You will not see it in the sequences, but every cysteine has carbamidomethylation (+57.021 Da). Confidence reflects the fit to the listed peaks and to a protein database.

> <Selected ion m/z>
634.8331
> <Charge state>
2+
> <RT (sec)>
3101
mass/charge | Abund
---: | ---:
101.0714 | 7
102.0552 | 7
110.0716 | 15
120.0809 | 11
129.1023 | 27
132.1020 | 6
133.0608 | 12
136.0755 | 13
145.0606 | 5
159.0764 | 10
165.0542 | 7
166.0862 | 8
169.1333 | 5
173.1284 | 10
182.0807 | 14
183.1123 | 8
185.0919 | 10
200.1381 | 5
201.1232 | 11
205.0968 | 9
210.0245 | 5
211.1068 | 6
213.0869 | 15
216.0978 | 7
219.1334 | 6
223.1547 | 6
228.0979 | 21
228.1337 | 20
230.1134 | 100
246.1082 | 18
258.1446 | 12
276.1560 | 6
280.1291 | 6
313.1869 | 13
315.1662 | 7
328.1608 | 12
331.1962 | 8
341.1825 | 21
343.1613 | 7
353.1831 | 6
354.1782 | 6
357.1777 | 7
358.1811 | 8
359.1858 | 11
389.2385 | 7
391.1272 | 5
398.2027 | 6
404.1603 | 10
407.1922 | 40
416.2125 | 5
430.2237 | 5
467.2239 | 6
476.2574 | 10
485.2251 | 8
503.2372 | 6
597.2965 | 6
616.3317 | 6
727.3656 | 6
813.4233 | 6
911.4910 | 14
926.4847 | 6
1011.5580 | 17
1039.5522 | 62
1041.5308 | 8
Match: LNDLDRIAQPN (confidence 99%)
Mods: none | Elemental formula: C53H89N17O19 | Precursor error: -0.3 ppm | Explained intensity: 39% | Bonds covered: 7 of 10 | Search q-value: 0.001 | From protein: Guanine nucleotide-binding protein G(i) subunit alpha-1 (GNAI1, P63096) | Location: 156-166 | Neutral mass: 1267.652 Da | Specificity: one end was not made by the enzyme | Order taken from the database: L1-N2, D5-R6, I7-A8
Fragment ions: 230.1134: y2; 1039.5522: b9; 228.1337: b2; 1011.5580: a9; 213.0869: y2-NH3; 911.4910: b8; 313.1869: int(IAQ); 133.0608: y1; 1041.5308: y9; 101.0714: immonium Q; 315.1662: a3; 343.1613: b3; 813.4233: y7; 211.1068: b2-NH3; 727.3656: b6; 200.1381: a2

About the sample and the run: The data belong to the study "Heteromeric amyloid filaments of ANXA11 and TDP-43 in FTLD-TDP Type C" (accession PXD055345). The origin of the sample is Homo sapiens. Experimental condition: material: prefrontal cortex, sarkosyl-insoluble filament extract; clinical group: FTLD-TDP type C; extract: sarkosyl-insoluble, chymotrypsin digest; fraction: 1. The proteins underwent chymotrypsin digestion. Fragmentation was carried out by HCD, with Q Exactive Plus as the instrument.